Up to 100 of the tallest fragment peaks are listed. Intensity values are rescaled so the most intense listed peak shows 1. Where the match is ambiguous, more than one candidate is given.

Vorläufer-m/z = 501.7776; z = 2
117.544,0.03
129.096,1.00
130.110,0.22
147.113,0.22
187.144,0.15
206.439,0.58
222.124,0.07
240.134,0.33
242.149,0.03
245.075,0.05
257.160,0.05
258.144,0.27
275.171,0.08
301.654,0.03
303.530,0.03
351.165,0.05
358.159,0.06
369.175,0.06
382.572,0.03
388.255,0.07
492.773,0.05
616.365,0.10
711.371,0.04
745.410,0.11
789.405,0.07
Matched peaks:
147.113	y1
240.134	b2-18
257.160	y2-18
258.144	b2
275.171	y2
358.159	int EDL
369.175	b3-18
388.255	y3
492.773	parent-18^2
616.365	y5
745.410	y6
Assignment: EKEDLLQK
Probability: 0.99
Other candidates: nothing close
Modified residues: none; Formula: C43H75N11O16; Monoisotopic mass: 1001.5393 Da; Precursor mass error: +1.3 ppm; Intensity explained: 37%; Bond coverage: 5 of 7; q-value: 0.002; Protein match: Toprim domain-containing protein (PF1867, Q8TZW0); Protein positions: 147-154; Species: Pyrococcus furiosus; Residues whose order the peaks leave open: E1-K2, D4-L5

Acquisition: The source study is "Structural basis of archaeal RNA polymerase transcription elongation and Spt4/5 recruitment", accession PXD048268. The sample analysed here came from Pyrococcus furiosus. Conditions of this sample: strain: HisOnly; material: His-tag affinity eluate from cell lysate; genotype: plasmid expressing 6xHis-tag only; treatment: pulldown bait: His-tag only (control); time: 12 hours growth; medium: half-strength SME with yeast extract, peptone, pyruvate; setting: 95 °C, anaerobic. enzyme=trypsin. The spectra were recorded on Q Exactive HF.